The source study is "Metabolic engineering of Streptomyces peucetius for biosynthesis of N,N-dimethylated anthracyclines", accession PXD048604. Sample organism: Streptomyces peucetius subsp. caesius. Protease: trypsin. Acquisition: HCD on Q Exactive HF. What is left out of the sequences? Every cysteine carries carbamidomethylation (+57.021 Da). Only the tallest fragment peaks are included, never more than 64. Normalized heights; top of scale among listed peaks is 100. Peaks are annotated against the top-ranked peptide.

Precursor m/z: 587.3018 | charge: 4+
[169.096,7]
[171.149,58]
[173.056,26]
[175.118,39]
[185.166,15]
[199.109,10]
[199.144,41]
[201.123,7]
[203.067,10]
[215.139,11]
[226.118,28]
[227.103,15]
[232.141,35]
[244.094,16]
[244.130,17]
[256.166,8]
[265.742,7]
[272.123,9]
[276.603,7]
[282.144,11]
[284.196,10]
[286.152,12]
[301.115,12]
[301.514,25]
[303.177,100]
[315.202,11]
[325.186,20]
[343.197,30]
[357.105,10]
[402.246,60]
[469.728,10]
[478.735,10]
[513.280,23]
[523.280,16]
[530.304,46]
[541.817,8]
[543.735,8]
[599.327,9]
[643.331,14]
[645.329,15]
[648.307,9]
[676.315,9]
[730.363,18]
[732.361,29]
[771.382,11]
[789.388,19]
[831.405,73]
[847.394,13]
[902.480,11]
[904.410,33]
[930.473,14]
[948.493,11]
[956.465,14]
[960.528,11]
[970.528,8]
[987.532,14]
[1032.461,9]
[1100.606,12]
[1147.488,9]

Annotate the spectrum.
171.149	a_2
173.056	int(DG)
175.118	y_1
199.144	b_2
203.067	int(DS)
215.139	int(IT)
232.141	y_2
244.094	int(DQ)
244.130	int(KD)
272.123	int(VDG)
286.152	y_3-NH3
301.115	int(DGAG)
303.177	y_3
402.246	y_4
513.280	y_5-NH3
530.304	y_5
645.329	y_6
732.361	y_7
847.394	y_8
904.410	y_9
987.532	b_9
1032.461	y_11
1100.606	b_10
1147.488	y_12

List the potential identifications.
VVITKDETTIVDGAGDSDQVAGR, secure

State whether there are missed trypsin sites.
The count is 1, after K5.